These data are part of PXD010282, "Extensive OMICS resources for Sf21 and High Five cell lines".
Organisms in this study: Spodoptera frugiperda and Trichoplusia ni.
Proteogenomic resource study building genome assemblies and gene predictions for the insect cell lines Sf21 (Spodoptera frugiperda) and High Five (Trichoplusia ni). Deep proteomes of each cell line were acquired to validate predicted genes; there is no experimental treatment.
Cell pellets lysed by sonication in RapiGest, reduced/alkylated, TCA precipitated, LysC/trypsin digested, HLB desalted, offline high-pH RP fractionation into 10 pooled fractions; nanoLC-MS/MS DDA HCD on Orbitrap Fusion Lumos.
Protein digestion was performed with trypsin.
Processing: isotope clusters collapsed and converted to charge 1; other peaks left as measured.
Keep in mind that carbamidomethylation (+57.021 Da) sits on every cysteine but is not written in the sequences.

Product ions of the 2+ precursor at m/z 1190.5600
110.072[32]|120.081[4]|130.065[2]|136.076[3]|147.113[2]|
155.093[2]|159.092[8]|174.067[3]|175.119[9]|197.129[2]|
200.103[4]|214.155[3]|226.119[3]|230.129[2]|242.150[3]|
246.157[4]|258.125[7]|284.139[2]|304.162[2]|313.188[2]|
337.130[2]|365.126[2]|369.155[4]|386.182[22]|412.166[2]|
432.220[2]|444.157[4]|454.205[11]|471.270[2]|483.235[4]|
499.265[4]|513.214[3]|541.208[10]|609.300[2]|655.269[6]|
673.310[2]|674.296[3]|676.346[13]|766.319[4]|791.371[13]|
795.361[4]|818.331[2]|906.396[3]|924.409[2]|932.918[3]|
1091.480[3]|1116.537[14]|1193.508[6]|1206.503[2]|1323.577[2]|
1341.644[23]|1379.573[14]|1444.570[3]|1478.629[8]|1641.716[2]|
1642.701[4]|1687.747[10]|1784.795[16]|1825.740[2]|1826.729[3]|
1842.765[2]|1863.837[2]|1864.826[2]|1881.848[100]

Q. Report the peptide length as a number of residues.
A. Length: 20 residues.

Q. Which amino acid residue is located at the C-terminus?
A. R, arginine.

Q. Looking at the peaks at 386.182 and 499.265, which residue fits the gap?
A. Delta = 113.083; match: leucine or isoleucine (L/I) (residue mass 113.084).

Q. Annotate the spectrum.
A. 159.092 = imm W, 175.119 = y(1), 200.103 = int(AQ), 214.155 = int(QL-CO), 226.119 = int(PQ), 230.129 = a(2), 242.150 = int(QL), 258.125 = b(2), 304.162 = y(2), 313.188 = int(AQL), 369.155 = b(3)-NH3, 386.182 = b(3), 412.166 = int(PPGC), 432.220 = y(3), 444.157 = int(PGCE), 471.270 = a(4), 499.265 = b(4), 541.208 = int(PPGCE), 676.346 = y(5), 791.371 = y(6), 906.396 = y(7), 932.918 = y(16)-NH3++, 1116.537 = y(9), 1341.644 = y(11), 1687.747 = y(14), 1784.795 = y(15), 1863.837 = y(16)-H2O, 1864.826 = y(16)-NH3, 1881.848 = y(16)

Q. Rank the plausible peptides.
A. WAQLPPGCEPQPLDDMLQER, probability 0.99

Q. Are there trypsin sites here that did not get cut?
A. No site was missed.

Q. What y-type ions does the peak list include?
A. y1, y2, y3, y5, y6, y7, y9, y11, y14, y15 and y16.

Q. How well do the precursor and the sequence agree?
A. The computed m/z is 1190.5567; the error is therefore +2.8 ppm.